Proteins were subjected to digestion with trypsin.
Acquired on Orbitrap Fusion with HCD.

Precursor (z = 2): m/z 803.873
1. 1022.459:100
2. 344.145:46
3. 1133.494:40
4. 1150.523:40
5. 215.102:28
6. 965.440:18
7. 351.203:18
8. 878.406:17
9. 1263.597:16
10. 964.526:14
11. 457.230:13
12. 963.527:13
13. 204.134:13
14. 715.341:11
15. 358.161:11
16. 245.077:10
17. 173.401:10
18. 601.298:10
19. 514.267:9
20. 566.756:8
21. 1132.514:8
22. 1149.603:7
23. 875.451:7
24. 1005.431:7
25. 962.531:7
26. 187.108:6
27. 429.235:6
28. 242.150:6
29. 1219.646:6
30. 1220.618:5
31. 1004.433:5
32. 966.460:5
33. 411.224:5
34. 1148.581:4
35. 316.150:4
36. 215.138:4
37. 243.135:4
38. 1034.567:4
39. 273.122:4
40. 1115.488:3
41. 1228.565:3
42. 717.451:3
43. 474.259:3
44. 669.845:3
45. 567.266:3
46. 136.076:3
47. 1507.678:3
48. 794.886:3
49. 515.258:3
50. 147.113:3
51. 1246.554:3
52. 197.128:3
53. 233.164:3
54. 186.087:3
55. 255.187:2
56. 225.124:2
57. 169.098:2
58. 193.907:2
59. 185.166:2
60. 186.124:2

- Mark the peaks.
  147.113 is y1 +K | 204.134 is y2 +G | 351.203 is y3 +F | 514.267 is y4 +Y | 601.298 is y5 +S | 715.341 is y6 +N | 878.406 is y7 +Y | 965.440 is y8 +S | 1022.459 is y9 +G | 1150.523 is y10 +Q | 1263.597 is y11 +L | 1507.678 is y13 +N[Deamidated]Q[Deamidated] | 215.102 is b2 +VN[Deamidated] | 344.145 is b3 +Q[Deamidated] | 457.230 is b4 +L | 186.124 is y2-H2O | 1005.431 is y9-NH3 | 1132.514 is y10-H2O | 1133.494 is y10-NH3 | 566.756 is y10-H2O 2+ | 187.108 is a2 | 316.150 is a3 | 429.235 is a4 | 186.087 is internal QG | 215.138 is internal Q[Deamidated]L-CO | 242.150 is internal LQ | 243.135 is internal Q[Deamidated]L | 245.077 is internal N[Deamidated]Q[Deamidated] | 273.122 is internal QGS | 358.161 is internal N[Deamidated]Q[Deamidated]L | 136.076 is imm. Y

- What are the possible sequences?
  - VN[Deamidated]Q[Deamidated]LQGSYNSYFGK 99%

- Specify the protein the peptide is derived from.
  Penicillin-binding protein PbpB (pbpB1, A0A0D8FXR8), residues 258 to 271.